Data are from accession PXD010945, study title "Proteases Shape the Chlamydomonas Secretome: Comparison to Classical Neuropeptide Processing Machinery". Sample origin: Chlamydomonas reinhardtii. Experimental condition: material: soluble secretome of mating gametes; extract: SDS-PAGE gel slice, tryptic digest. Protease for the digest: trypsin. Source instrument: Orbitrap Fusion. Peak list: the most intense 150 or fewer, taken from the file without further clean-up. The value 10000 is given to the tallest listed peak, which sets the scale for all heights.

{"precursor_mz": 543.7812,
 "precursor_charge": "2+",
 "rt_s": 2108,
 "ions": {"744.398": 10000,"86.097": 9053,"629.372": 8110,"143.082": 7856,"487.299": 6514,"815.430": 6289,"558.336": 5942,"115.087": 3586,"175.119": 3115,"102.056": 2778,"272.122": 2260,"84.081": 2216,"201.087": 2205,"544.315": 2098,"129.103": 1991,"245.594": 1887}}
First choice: AAEADAAGGVVR
Probability correct: 0.99
PTMs: none | Monoisotopic mass: 1085.5465 Da | Precursor error: +1.2 ppm | Bonds covered: 7 of 11 | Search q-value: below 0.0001 | Order not shown by the fragments: G8-V11
Assignments: immonium E = 102.06, a2 = 115.09, b2 = 143.08, y1 = 175.12, int AE = 201.09, b3 = 272.12, y5 = 487.30, y6 = 558.34, y7 = 629.37, y8 = 744.40, y9 = 815.43